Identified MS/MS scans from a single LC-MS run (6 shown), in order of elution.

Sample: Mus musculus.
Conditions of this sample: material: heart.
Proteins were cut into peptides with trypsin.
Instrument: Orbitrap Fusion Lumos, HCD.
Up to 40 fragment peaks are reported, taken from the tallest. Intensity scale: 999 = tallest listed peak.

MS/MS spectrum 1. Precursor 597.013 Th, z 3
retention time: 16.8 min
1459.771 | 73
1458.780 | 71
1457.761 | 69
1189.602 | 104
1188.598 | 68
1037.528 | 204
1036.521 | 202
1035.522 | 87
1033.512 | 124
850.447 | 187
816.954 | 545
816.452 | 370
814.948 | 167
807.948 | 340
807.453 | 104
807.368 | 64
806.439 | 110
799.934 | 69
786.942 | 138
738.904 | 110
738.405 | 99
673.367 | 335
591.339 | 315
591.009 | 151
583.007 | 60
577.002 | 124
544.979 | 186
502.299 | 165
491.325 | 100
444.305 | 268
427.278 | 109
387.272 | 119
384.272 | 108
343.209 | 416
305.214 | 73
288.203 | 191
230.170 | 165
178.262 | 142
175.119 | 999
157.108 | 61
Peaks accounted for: 175.119 y1; 444.305 y3; 673.367 b6++; 157.108 y1-H2O; 427.278 y3-NH3; 591.009 parent-H2O+++; 591.339 parent-NH3+++; 305.214 whole tag
Best hit: [TMTpro]-SK[TMTpro]YNEDIRR [90%]
Modified residues: a TMTpro tag on the N-terminus and a TMTpro tag on K2 | Chemical formula: C65[13C]14H131N19[15N]4O23 | Bonds covered: 2 of 8 | Neutral mass: 1788.017 Da

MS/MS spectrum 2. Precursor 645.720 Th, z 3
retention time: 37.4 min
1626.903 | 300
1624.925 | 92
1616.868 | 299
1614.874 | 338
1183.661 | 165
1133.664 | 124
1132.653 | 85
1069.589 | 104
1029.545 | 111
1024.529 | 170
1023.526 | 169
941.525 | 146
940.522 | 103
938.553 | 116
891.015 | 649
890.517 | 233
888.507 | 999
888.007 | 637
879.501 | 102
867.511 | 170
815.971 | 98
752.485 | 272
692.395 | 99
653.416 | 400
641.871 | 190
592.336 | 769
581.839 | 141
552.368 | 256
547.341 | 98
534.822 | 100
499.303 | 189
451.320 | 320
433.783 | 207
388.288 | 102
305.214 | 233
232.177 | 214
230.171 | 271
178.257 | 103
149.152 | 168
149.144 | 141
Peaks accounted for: 451.320 y1; 552.368 y2; 653.416 y3; 752.485 y4; 867.511 y5; 938.553 y6; 1069.589 y7; 433.783 b2++; 499.303 b3++; 534.822 b4++; 1183.661 b5; 592.336 b5++; 641.871 b6++; 692.395 b7++; 305.214 whole tag
Best hit: [TMTpro]-K[TMTpro]EMADVTTK[TMTpro] [99%]
Modified residues: a TMTpro tag on the N-terminus, a TMTpro tag on K1 and a TMTpro tag on K9 | Chemical formula: C66[13C]21H150N14[15N]6O25S | Bonds covered: 7 of 8 | Neutral mass: 1934.138 Da

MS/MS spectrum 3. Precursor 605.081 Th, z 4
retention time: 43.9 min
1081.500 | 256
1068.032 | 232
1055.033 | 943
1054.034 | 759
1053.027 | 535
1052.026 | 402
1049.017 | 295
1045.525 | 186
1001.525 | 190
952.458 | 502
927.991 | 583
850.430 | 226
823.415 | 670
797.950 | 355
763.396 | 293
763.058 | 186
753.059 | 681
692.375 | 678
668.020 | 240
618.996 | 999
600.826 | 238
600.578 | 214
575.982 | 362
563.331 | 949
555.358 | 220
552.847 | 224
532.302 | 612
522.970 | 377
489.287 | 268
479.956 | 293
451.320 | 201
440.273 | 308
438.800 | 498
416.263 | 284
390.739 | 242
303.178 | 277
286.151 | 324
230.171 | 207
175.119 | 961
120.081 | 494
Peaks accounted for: 175.119 y1; 303.178 y2; 416.263 y3; 563.331 y4; 692.375 y5; 823.415 y6; 952.458 y7; 1081.500 y8; 489.287 b7+++; 797.950 b8++; 532.302 b8+++; 575.982 b9+++; 927.991 b10++; 618.996 b10+++; 1001.525 b11++; 668.020 b11+++; 286.151 y2-NH3; 438.800 b2-NH3++; 552.847 b4-NH3++; 600.578 parent-H2O++++; 600.826 parent-NH3++++; 120.081 imm. F
Best hit: [TMTpro]-RK[TMTpro]PMSQEEMEFIQR [99%]
Modified residues: a TMTpro tag on the N-terminus and a TMTpro tag on K2 | Chemical formula: C92[13C]14H175N25[15N]4O30S2 | Bonds covered: 8 of 13 | Neutral mass: 2416.295 Da

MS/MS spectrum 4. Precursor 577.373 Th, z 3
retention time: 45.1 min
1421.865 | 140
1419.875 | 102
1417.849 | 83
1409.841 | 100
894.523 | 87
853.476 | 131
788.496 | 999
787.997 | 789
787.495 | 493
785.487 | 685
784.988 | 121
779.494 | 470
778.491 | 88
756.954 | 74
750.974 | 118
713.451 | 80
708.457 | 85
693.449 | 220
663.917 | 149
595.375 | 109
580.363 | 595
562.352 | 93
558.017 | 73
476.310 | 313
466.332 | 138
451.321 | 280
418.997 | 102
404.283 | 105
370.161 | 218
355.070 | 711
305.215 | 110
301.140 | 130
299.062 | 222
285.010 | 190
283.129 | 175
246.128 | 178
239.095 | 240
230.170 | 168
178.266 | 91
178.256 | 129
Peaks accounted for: 451.321 y1; 708.457 y3; 779.494 y4; 894.523 y5; 663.917 y6++; 404.283 b1; 476.310 b3++; 562.352 b5++; 305.215 whole tag
Best hit: [TMTpro]-VK[TMTpro]DATRK[TMTpro] [90%]
Modified residues: a TMTpro tag on the N-terminus, a TMTpro tag on K2 and a TMTpro tag on K7 | Chemical formula: C58[13C]21H139N15[15N]6O20 | Bonds covered: 6 of 6 | Neutral mass: 1729.097 Da

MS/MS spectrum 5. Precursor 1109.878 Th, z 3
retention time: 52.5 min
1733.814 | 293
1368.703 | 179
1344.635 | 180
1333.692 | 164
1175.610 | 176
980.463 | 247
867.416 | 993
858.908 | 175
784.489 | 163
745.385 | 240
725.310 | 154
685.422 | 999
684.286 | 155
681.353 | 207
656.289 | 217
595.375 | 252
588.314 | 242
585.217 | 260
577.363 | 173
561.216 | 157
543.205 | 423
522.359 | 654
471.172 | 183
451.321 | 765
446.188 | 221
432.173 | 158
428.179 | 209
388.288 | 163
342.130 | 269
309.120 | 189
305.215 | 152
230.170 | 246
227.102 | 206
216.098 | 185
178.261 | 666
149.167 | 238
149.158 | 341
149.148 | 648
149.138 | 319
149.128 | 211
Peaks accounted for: 451.321 y1; 522.359 y2; 685.422 y3; 784.489 y4; 1368.703 y9; 1175.610 b7; 588.314 b7++; 681.353 b8++; 745.385 b9++; 1733.814 b11; 867.416 b11++; 980.463 b13++; 858.908 b11-NH3++; 227.102 int EP; 342.130 int EDP; 446.188 int MQW; 471.172 int EDPE; 585.217 int PEDEN; 684.286 int PEDENV; 305.215 whole tag
Best hit: [TMTpro]-QREPTMQWQEDPEPEDENVYAK[TMTpro] [90%]
Modified residues: a TMTpro tag on the N-terminus and a TMTpro tag on K22 | Chemical formula: C132[13C]14H221N33[15N]4O49S | Bonds covered: 9 of 21 | Neutral mass: 3326.612 Da

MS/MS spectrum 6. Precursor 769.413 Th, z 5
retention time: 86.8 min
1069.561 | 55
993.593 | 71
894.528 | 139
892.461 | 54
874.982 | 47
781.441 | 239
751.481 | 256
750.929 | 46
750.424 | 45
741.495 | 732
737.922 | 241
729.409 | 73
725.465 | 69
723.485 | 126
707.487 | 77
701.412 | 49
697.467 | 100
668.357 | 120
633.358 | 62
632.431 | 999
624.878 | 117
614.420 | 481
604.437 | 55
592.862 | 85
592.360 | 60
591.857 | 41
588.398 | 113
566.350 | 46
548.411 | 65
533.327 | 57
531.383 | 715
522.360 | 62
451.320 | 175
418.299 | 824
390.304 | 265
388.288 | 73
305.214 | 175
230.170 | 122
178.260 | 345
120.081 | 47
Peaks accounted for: 451.320 y1; 566.350 y2; 729.409 y3; 624.878 y5++; 874.982 y9++; 1069.561 y12++; 668.357 b3; 781.441 b4; 894.528 b5; 993.593 b6; 305.214 whole tag
Best hit: [TMTpro]-YAELLVSQGVVNQPEYEEEISK[TMTpro]YDK[TMTpro] [90%]
Modified residues: a TMTpro tag on the N-terminus, a TMTpro tag on K22 and a TMTpro tag on K25 | Chemical formula: C155[13C]21H275N33[15N]6O55 | Bonds covered: 10 of 24 | Neutral mass: 3842.029 Da